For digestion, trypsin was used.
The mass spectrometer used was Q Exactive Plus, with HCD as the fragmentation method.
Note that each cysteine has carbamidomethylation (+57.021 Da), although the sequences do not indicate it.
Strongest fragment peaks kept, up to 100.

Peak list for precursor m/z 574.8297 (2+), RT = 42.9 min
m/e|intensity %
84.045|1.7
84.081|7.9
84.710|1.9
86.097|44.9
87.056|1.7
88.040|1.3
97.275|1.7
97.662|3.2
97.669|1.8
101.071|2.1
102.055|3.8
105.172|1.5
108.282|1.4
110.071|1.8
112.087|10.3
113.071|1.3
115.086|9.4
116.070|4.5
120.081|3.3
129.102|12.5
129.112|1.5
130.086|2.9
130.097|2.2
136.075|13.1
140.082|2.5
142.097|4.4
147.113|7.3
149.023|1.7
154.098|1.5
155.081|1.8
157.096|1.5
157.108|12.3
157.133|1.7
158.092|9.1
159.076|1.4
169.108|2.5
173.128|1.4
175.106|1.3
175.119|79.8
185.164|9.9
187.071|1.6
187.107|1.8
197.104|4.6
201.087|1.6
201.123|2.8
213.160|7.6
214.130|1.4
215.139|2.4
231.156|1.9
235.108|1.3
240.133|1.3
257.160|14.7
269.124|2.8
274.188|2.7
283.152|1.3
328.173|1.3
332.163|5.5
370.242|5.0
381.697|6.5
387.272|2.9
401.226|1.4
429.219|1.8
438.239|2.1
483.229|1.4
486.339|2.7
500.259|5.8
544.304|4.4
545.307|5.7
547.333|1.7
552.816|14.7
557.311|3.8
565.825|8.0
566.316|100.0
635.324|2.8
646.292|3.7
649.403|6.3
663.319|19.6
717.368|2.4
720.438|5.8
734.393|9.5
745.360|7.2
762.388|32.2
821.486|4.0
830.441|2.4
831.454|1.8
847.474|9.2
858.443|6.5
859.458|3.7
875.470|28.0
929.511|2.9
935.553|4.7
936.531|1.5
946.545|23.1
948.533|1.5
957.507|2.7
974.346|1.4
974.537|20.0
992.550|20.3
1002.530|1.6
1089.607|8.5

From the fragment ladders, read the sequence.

The uncharged mass of the precursor at m/z 574.8297 (2+) is 1147.645 Da.

Stepping through the y ions from the C-terminus, beginning from water plus a proton (19.018):
y1 175.119: +156.101 = R
y2 274.188: +99.069 = V
y3 387.272: +113.084 = L/I
y4 486.339: +99.067 = V
y5 649.403: +163.064 = Y
y6 720.438: +71.035 = A
y7 821.486: +101.048 = T
y9 992.550: +171.064 = a mass that would fit G + N
The whole peptide (MH+) lies 156.10 above the last y ion, matching R

From the N-terminus, the b series, with one proton (1.007) as its origin:
b2 214.130: +213.123 = a mass that would fit G + R, or N + V
b3 328.173: +114.043 = N
b4 429.219: +101.046 = T
b5 500.259: +71.040 = A
b6 663.319: +163.060 = Y
b7 762.388: +99.069 = V
b8 875.470: +113.082 = L/I
b9 974.537: +99.067 = V
Spacing between the final b ion and MH+ minus water: 156.10 = R

Between the cleavages of b 214.130 and y 992.550, by the precursor mass: 57.02 = G

The peptide RGNTAYVLVR is the match, with a theoretical mass of 1147.646 Da. Caveat: nothing in these steps tells L from I.

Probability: 99%
Explained peaks: 175.12 = y1 | 274.19 = y2 | 387.27 = y3 | 486.34 = y4 | 649.40 = y5 | 720.44 = y6 | 821.49 = y7 | 992.55 = y9 | 214.13 = b2 | 328.17 = b3 | 429.22 = b4 | 500.26 = b5 | 663.32 = b6 | 332.16 = b6^2 | 762.39 = b7 | 381.70 = b7^2 | 875.47 = b8 | 438.24 = b8^2 | 974.54 = b9 | 157.11 = y1-18 | 158.09 = y1-17 | 257.16 = y2-17 | 370.24 = y3-17 | 197.10 = b2-17 | 483.23 = b5-17 | 646.29 = b6-17 | 745.36 = b7-17 | 858.44 = b8-17 | 957.51 = b9-17 | 129.11 = a1 | 401.23 = a4 | 635.32 = a6 | 734.39 = a7 | 847.47 = a8 | 946.55 = a9 | 565.83 = precursor-18^2 | 566.32 = precursor-17^2 | 185.16 = internal VL-28 | 213.16 = internal VL | 235.11 = internal AY | 86.10 = Imm-L/I | 87.06 = Imm-N | 112.09 = Imm-R-17 | 136.08 = Imm-Y